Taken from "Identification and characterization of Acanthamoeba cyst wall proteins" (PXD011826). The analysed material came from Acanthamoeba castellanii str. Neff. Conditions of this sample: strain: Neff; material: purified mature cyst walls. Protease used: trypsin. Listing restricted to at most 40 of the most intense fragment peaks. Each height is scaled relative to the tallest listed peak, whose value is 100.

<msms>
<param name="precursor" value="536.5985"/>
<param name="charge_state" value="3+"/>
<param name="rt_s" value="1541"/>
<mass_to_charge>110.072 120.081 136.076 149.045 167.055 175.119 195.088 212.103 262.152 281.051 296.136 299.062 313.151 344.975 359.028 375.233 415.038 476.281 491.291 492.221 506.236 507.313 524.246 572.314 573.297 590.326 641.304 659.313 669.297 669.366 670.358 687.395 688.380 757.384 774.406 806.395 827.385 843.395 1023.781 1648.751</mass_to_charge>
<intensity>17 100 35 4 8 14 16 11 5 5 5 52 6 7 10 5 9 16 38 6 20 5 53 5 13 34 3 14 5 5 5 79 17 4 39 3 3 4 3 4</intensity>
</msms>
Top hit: HGTLDYFSPNTISR (prob. 99%)
Modifications: none | Calculated mass: 1606.7740 Da | Intensity explained: 60% | Backbone bonds with an ion: 9 of 13 | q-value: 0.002 | Protein: I/LWEQ domain containing protein (ACA1_148480, L8HEA2) | Protein's organism: Acanthamoeba castellanii
Assignments:
120.081  imm. F
524.246  b5
774.406  y7
136.076  imm. Y
590.326  y5
506.236  b5-H2O
110.072  imm. H
476.281  y4
195.088  b2
175.119  y1
573.297  y5-NH3
212.103  internal PN
313.151  internal PNT
670.358  y6-NH3
375.233  y3
669.366  y6-H2O
296.136  b3
572.314  y5-H2O
669.297  b6-H2O
262.152  y2
757.384  y7-NH3